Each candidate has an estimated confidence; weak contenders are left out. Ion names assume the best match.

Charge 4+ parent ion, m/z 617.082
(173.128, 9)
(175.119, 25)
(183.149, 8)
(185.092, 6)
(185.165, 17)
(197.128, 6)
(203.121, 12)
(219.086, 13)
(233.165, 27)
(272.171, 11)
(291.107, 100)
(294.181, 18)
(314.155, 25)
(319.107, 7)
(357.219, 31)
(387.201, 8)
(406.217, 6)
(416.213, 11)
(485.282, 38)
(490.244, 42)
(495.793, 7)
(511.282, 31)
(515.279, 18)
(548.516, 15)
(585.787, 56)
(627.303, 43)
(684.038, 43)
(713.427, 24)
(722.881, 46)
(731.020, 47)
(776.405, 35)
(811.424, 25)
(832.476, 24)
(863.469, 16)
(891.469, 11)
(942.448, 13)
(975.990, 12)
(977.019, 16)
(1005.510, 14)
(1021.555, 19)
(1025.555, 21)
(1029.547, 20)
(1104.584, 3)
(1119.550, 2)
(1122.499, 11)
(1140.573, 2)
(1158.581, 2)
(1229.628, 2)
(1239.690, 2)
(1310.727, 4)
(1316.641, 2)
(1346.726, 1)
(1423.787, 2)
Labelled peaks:
- 175.119: y1 +R
- 272.171: y2 +P
- 490.244: y4 +SM
- 627.303: y5 +H
- 314.155: y5^2+
- 811.424: y7 +AL
- 406.217: y7^2+
- 1021.555: y9 +PL
- 511.282: y9^2+
- 1346.726: y12 +PLD
- 977.019: y18^2+
- 1025.555: y19^2+ +P
- 684.038: y19^3+
- 416.213: b4
- 722.881: b14^2+
- 863.469: b17^2+ +PLA
- 1119.550: y10-NH3
- 891.469: y16-NH3^2+
Suggested sequence: KSAEPGPQAPRPLDPLALHSMPR
Certainty: very likely, 90%
Theoretical neutral mass: 2464.3009 Da
Intensity explained: 39%
Protein's organism: Mus musculus
Precursor neutral mass: 2464.299 Da

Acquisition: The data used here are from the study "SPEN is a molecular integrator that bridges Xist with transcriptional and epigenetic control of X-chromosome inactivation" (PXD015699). The specimen is from Mus musculus. Conditions of this sample: material: nuclear extract; extract: GFP-trap immunoprecipitate. Enzyme: trypsin. Instrument = Q Exactive HF-X; fragmentation = HCD.